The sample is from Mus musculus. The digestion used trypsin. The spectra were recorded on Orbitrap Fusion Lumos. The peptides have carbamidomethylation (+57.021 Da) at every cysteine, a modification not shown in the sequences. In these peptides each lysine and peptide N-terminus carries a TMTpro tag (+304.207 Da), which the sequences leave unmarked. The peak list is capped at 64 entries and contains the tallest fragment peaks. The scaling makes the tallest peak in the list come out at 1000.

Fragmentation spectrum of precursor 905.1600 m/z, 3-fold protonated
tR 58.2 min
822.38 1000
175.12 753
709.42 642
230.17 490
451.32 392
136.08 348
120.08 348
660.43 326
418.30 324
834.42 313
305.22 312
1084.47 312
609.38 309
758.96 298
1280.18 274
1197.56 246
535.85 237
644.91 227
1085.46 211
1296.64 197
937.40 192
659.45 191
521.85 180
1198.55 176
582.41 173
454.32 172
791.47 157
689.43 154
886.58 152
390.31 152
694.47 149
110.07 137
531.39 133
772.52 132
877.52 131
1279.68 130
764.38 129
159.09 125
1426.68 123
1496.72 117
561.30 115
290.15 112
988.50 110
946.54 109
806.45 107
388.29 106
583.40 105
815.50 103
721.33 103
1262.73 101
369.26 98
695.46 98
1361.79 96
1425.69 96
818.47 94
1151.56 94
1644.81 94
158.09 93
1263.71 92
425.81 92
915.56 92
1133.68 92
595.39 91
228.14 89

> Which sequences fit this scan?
{"KLGYFAEVLFDTCGITDR": "confident"}

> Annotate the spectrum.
{"imm F": 120.08, "imm Y": 136.08, "y1-NH3": 158.09, "y1": 175.12, "y2": 290.15, "cleaved tag": 305.22, "b1 2+": 369.26, "b2 2+": 425.81, "b3 2+": 454.32, "b4 2+": 535.85, "y5": 561.30, "b5 2+": 609.38, "b6 2+": 644.91, "b7 2+": 709.42, "y6": 721.33, "b8 2+": 758.96, "b9 2+": 815.50, "y7": 822.38, "y8": 937.40, "b11 2+": 946.54, "y9": 1084.47, "y10": 1197.56, "y11": 1296.64, "y12": 1425.69, "y13": 1496.72}

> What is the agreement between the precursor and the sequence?
m/z (calc) = 905.1553; error = +5.1 ppm.

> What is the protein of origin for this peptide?
Contactin-associated protein 1 (Cntnap1, O54991), residues 527 to 544.

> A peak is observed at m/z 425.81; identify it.
The signal at m/z 425.81 corresponds to b2 2+, namely the first 2 residues (KL), charge 2+.